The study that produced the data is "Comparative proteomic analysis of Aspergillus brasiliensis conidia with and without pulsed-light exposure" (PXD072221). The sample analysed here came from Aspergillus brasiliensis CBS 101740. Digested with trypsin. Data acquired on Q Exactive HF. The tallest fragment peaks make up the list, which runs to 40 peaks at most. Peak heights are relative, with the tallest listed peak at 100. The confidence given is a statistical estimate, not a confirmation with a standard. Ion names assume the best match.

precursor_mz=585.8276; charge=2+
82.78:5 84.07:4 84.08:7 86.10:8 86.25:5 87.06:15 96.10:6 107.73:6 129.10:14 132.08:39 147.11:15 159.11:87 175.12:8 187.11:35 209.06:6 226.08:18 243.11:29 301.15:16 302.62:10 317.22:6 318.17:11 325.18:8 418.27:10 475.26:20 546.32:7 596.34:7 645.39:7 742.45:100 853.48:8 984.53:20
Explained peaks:
m/z 147.11: y1
m/z 317.22: y3
m/z 418.27: y4
m/z 546.32: y5
m/z 645.39: y6
m/z 742.45: y7
m/z 187.11: b2
m/z 301.15: b3
m/z 129.10: y1-H2O
m/z 853.48: y8-NH3
m/z 159.11: a2
m/z 243.11: NQ internal
m/z 325.18: QPV internal
m/z 596.34: PVQTGL internal
m/z 84.08: imm K-NH3
m/z 86.10: imm L/I
m/z 87.06: imm N
Top hit: SVNQPVQTGLK
ID confidence: 0.99
Other candidates: nothing close
Precursor mass error: +0.2 ppm; Protein's organism: Aspergillus brasiliensis